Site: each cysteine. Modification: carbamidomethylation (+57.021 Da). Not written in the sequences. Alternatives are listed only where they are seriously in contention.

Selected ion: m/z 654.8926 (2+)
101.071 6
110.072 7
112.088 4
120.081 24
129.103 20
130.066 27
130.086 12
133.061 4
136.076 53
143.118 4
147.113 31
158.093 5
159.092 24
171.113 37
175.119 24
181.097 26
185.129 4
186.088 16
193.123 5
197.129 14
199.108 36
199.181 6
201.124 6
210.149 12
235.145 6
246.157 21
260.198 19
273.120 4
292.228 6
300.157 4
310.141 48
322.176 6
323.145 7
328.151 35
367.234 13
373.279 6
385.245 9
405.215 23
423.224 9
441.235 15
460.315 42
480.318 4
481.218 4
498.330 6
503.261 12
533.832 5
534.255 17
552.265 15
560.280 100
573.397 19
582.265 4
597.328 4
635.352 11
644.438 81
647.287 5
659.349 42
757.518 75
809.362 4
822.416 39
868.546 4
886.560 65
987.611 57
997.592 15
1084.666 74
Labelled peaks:
101.07 → immonium Q
129.10 → y1-H2O
130.09 → y1-NH3
147.11 → y1
171.11 → int(PT-CO)
181.10 → int(PT-H2O)
185.13 → int(LA)
197.13 → a2
199.11 → int(PT)
201.12 → int(LS)
260.20 → y2
310.14 → int(PTE-H2O)
322.18 → b3
328.15 → int(PTE)
373.28 → y3
385.25 → int(LALS)
405.22 → b4-H2O
423.22 → b4
441.24 → int(LPTE)
460.32 → y4
533.83 → y10-H2O++
534.26 → b5-H2O
552.27 → b5
573.40 → y5
644.44 → y6
757.52 → y7
868.55 → y8-H2O
886.56 → y8
987.61 → y9
1084.67 → y10
Candidate: (pyro)-QLPTELALSILK [almost certain]
Chemical formula: C61H105N13O18; Theoretical neutral mass: 1307.7701 Da; Mass error: +0.5 ppm; Matched intensity: 61%; Bonds covered: 10 of 11; Protein match: RNA cytidine acetyltransferase (Tb05.3C6.740, Q582B4); Residues: 795-806; Order not shown by the fragments: Q1-L2

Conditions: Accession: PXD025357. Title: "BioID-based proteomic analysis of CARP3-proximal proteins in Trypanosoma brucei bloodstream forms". Biological source: Trypanosoma brucei. Recorded for this sample: material: cells; time: bloodstream form. Proteolysis was carried out with trypsin. Spectra from Q Exactive. Fragment peaks have been charge-reduced to 1+ wherever their charge could be determined.